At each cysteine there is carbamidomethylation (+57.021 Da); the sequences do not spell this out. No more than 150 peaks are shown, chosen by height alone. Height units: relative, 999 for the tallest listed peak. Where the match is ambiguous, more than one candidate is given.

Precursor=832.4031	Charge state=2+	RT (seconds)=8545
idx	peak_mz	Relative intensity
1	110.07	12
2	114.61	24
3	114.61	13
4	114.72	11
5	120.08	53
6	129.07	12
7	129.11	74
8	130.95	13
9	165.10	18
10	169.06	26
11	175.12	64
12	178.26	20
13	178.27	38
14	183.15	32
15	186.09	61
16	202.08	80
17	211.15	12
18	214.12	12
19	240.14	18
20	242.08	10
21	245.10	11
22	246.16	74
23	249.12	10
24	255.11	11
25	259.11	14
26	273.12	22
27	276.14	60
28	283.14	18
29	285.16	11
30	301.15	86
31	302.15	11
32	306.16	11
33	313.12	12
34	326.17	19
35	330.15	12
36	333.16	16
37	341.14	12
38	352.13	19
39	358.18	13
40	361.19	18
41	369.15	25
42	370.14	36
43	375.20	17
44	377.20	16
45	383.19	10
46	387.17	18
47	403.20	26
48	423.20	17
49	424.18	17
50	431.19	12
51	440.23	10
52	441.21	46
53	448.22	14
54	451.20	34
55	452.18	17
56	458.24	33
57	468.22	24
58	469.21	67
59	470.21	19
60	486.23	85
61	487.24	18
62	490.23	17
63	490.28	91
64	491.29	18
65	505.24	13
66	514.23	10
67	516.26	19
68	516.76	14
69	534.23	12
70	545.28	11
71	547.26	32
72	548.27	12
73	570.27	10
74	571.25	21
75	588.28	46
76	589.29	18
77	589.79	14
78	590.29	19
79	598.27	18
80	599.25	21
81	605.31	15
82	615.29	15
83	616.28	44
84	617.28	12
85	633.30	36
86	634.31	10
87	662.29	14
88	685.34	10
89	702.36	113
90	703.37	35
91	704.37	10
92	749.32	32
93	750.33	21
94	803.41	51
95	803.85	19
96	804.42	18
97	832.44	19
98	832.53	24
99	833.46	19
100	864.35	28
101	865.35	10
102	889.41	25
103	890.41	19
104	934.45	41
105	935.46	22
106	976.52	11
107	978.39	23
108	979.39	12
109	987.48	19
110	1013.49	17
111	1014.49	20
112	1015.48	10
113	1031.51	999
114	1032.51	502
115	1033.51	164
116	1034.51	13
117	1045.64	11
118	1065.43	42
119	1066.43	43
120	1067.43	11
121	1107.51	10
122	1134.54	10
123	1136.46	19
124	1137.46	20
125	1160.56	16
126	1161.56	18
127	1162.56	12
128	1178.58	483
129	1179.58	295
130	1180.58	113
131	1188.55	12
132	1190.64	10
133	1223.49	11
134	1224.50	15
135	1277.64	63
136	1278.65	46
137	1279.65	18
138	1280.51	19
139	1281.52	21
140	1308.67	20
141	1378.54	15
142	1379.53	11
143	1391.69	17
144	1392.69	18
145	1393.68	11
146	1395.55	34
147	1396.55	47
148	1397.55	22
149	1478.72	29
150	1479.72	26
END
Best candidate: GQSNVFPMTPDLAMR
Conf.: 99%
Chemical formula: C71H114N20O22S2
Error: +3.5 ppm
Matched intensity: 72%
Cleavages seen: 13 of 14
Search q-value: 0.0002
Observed mass: 1662.792 Da
Order not shown by the fragments: G1-Q2
Peak annotations: 1031.51: y9+ | 1032.51: y9+ M+1 | 1178.58: y10+ | 1179.58: y10+ M+1 | 1033.51: y9+ M+2 | 1180.58: y10+ M+2 | 702.36: y6+ | 490.28: y4+ | 301.15: internal SNV | 486.23: b5+ | 202.08: internal SN | 469.21: b5-NH3+ | 175.12: y1+ | 1277.64: y11+ | 186.09: b2+ | 120.08: imm. F | 803.41: y7+ | 1278.65: y11+ M+1 | 588.28: y5-NH3+ | 616.28: b6-NH3+ | 934.45: y8+ | 633.30: b6+ | 370.14: b4-NH3+ | 703.37: y6+ M+1 | 458.24: a5+ | 1478.72: y13+ | 1479.72: y13+ M+1 | 169.06: b2-NH3+ | 369.15: b4-H2O+ | 468.22: b5-H2O+ | 273.12: b3+ | 935.46: y8+ M+1 | 1014.49: y9-NH3+ | 516.26: y9++ | 470.21: b5-NH3+ M+1 | 326.17: internal PDL | 283.14: internal SNV-H2O | 487.24: b5+ M+1 | 361.19: internal NVF | 804.42: y7+ M+1 | 1161.56: y10-NH3+ | 491.29: y4+ M+1 | 387.17: b4+ | 1279.65: y11+ M+2 | 1392.69: y12+ M+1 | 1013.49: y9-H2O+ | 1391.69: y12+ | 377.20: y3+ | 1160.56: y10-H2O+ | 615.29: b6-H2O+ | 605.31: y5+ | 516.76: y9++ M+1 | 448.22: internal SNVF | 1034.51: y9+ M+3 | 214.12: internal NV | 617.28: b6-NH3+ M+1 | 1162.56: y10-NH3+ M+1 | 330.15: internal PMT | 302.15: internal SNV M+1 | 306.16: y2+ | 255.11: b3-H2O+ | 634.31: b6+ M+1 | 704.37: y6+ M+2 | 685.34: y6-NH3+

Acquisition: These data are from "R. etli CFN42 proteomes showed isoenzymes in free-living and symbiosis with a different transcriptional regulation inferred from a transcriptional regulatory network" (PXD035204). The sample analysed here came from Rhizobium etli CFN 42. Sample details: strain: CFN42; material: bacteroids from root nodules; setting: symbiosis with Phaseolus vulgaris; time: 18 days post-inoculation. Digest: trypsin. Recorded with HCD fragmentation (instrument: LTQ).